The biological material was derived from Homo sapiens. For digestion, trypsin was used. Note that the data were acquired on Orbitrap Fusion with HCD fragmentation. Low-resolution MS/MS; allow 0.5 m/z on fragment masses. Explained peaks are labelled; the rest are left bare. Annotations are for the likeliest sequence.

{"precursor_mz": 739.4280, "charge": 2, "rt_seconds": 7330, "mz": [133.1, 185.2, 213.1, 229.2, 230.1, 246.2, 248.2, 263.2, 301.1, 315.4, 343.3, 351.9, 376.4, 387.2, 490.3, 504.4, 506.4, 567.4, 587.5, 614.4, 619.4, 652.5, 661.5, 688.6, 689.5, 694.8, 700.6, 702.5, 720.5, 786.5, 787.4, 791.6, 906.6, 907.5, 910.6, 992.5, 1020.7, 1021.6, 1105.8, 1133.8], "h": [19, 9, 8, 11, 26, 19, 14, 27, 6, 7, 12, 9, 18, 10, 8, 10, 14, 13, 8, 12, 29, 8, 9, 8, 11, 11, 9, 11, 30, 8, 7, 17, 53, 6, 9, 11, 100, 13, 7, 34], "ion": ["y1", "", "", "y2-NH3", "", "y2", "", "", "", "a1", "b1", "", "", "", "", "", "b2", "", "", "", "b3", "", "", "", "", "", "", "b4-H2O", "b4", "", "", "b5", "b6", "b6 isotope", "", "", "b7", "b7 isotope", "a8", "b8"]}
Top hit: (+229.16)-IYLTADNLVLN [0.99]
Elemental formula: C65[13C]4H113N14[15N]O20
Precursor mass error: +1.6 ppm
Intensity explained: 59%
Bond coverage: 10 of 10
From protein: Prohibitin-2 (PHB2, Q99623)
Precursor neutral mass: 1476.841 Da
Residues the ladder does not order: none